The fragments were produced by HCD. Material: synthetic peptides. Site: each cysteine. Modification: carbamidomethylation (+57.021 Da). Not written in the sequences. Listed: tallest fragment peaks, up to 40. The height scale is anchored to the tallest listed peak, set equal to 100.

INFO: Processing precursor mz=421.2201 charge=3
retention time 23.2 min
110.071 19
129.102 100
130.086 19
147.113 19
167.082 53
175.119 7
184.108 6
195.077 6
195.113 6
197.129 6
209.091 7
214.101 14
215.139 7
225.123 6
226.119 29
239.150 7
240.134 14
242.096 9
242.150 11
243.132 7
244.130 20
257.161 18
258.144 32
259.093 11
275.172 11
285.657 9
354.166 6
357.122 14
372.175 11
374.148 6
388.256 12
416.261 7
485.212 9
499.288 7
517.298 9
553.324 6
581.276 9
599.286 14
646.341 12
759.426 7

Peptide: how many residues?
The peptide is 10 residues long.

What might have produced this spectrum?
QMDKIEELQK, probability 99%

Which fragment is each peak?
[(129.102, "y1-18"), (130.086, "y1-17"), (147.113, "y1"), (242.096, "b2-18"), (257.161, "y2-18"), (258.144, "y2-17"), (275.172, "y2"), (354.166, "int. IEE-18"), (357.122, "b3-18"), (372.175, "int. IEE"), (388.256, "y3"), (499.288, "y4-18"), (517.298, "y4"), (599.286, "b5-17"), (646.341, "y5"), (759.426, "y6")]

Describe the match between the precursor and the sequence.
The m/z calculates to 421.2201, so the error is +0.1 ppm.

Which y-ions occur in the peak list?
y1, y2, y3, y4, y5 and y6.